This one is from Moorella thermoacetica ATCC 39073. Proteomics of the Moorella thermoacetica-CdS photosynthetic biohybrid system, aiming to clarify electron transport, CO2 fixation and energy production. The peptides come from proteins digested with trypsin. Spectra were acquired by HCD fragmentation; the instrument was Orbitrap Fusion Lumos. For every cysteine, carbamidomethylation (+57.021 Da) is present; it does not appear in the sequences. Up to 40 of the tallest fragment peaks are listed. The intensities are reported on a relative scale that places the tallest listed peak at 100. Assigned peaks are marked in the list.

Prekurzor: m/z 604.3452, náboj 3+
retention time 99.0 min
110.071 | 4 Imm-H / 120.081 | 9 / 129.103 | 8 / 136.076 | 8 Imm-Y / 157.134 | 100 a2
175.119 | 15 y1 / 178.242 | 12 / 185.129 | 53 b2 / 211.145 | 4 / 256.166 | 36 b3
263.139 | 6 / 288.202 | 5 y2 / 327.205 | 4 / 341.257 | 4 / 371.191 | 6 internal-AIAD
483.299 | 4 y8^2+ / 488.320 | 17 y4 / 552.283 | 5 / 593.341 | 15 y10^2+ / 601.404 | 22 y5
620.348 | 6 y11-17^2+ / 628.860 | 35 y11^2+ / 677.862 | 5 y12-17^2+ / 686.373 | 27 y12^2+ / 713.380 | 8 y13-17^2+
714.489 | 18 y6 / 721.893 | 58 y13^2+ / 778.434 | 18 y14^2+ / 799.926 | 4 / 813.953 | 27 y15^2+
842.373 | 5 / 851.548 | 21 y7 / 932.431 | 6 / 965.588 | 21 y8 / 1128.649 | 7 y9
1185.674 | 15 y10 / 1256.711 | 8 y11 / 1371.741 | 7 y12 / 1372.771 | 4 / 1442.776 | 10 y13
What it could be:
* AIAIADAGYNHLLSILR: 0.99
Modified residues: none | Chemical formula: C82H135N23O23 | Precursor mass error: +2.0 ppm | Share of listed intensity explained: 89% | Bonds covered: 14 of 16 | Precursor neutral mass: 1810.014 Da